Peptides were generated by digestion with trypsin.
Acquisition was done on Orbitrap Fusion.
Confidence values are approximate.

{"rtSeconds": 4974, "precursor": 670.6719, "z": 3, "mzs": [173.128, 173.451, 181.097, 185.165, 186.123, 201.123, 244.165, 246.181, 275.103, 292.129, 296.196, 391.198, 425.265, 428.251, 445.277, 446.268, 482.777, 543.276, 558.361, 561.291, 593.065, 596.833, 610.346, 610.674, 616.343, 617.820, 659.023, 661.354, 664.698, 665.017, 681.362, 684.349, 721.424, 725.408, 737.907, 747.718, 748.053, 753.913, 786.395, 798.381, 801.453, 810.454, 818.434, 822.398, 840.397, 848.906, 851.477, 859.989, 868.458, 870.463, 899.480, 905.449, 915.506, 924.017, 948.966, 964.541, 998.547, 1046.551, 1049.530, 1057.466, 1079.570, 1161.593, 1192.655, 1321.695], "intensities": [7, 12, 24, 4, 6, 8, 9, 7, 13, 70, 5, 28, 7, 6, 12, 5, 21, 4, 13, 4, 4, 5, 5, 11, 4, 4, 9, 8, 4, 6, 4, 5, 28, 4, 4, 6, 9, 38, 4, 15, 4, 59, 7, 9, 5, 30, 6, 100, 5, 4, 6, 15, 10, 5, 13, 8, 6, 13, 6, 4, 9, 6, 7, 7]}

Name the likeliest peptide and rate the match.
LSITSDESKNINFDTTPK
Probability: 0.99

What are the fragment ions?
a2 173.128
b2 201.123
y2 244.165
b3-H2O 296.196
y4-H2O 428.251
y4 446.268
y5-H2O 543.276
y5 561.291
y14++ 798.381
y7 822.398
y15-NH3++ 840.397
y15++ 848.906
y16++ 905.449
y17++ 948.966
y9 1049.530
Probably co-isolated: YQVIGKEIDDKYIAQVK/3 at m/z 670.70, with y2 246.181, b2 292.129, b3 391.198, y4 445.277, y5 558.361, y6 721.424, b9 1046.551, y9 1079.570, y10 1192.655, y11 1321.695